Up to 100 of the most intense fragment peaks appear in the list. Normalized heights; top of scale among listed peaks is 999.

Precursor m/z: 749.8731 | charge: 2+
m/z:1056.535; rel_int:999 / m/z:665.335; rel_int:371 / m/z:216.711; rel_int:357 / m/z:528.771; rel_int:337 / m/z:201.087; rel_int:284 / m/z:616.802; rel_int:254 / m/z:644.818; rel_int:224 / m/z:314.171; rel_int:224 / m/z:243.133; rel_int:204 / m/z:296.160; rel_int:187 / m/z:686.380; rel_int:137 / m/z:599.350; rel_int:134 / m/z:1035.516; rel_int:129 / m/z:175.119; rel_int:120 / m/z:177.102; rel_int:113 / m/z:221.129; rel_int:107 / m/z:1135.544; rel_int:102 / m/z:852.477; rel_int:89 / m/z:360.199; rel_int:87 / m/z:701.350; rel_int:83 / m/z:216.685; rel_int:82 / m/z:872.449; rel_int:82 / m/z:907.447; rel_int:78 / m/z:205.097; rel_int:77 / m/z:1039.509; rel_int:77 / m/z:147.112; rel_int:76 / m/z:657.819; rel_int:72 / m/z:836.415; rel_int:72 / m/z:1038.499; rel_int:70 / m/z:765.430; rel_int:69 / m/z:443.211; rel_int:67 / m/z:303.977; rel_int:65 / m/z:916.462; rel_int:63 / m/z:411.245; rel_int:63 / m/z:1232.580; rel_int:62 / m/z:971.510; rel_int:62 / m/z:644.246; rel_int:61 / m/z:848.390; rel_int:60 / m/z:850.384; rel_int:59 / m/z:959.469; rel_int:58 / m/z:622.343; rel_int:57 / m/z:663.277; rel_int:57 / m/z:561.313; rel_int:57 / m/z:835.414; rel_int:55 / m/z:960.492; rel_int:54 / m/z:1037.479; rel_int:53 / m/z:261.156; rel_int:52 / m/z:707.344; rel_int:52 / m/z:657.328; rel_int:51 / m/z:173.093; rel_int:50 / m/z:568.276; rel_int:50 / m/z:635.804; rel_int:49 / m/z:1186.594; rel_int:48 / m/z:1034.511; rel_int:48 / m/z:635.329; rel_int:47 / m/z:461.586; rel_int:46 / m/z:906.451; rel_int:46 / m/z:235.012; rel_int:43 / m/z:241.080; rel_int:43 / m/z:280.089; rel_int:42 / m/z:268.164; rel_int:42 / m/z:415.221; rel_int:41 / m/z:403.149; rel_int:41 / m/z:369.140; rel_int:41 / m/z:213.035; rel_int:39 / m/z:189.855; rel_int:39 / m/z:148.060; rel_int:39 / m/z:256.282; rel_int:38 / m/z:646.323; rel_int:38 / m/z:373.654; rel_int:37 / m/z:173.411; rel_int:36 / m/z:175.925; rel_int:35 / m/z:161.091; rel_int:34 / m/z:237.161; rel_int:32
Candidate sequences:
* EALEPSGESPIQNK (prob. 99%)
Formula: C63H103N17O25; Theoretical neutral mass: 1497.7311 Da; Matched intensity: 38%; Backbone bonds with an ion: 9 of 13; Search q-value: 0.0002; Protein: Erlin (ERLIN1, G3N0U8); Position in protein: 331-344; Species: Bos taurus; Observed mass: 1497.732 Da; Residues whose order the peaks leave open: E1-A2, G7-E8, P10-Q12
Assigned peaks: 147.112 is y1; 261.156 is y2; 599.350 is y5; 686.380 is y6; 872.449 is y8; 959.469 is y9; 1056.535 is y10; 528.771 is y10++; 201.087 is b2; 314.171 is b3; 443.211 is b4; 1039.509 is y10-NH3; 296.160 is b3-H2O; 173.093 is a2; 415.221 is a4

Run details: The sample originates from Bos taurus. The digest was prepared with trypsin. Fragmentation was carried out by HCD, with Q Exactive HF as the instrument.